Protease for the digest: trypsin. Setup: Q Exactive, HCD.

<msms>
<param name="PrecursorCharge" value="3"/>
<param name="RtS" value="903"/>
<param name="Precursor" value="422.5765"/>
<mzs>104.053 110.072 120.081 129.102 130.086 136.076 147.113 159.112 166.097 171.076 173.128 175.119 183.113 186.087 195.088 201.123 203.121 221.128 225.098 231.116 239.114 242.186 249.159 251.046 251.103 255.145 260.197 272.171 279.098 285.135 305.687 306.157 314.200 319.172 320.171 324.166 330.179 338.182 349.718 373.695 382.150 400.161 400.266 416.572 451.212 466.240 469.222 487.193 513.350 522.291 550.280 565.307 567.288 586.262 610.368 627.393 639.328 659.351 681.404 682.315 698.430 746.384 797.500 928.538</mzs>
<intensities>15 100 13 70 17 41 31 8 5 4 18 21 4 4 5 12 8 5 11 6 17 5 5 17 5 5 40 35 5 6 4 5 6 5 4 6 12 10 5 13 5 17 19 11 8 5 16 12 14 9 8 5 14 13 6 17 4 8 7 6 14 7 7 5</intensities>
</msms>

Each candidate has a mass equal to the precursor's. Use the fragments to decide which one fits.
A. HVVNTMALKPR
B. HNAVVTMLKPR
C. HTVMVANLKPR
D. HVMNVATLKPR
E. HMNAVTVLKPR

Choice C (HTVMVANLKPR). In terms of matched b and y ions, the counts are 4 for A, 4 for B, 15 for C, 4 for D and 4 for E.

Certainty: 99%
Explained peaks:
mz,ion
104.053,immonium M
110.072,immonium H
173.128,internal TV-CO
175.119,y1
183.113,internal TV-H2O
186.087,internal AN
201.123,internal TV
203.121,internal VM-CO
231.116,internal VM
239.114,b2
242.186,internal LK
255.145,y2-NH3
272.171,y2
305.687,y5-NH3 2+
314.200,y5 2+
320.171,b6 2+
338.182,b3
349.718,y6 2+
400.266,y3
416.572,precursor-H2O 3+
451.212,b4-H2O
469.222,b4
513.350,y4
550.280,b5-H2O
610.368,y5-NH3
627.393,y5
639.328,b6
681.404,y6-NH3
698.430,y6
797.500,y7
928.538,y8
Probable co-eluting peptide: YDTFSGR, charge 2, m/z 423.19; its peaks: b2 279.098, y3 319.172, y4 466.240, y5 567.288, y6 682.315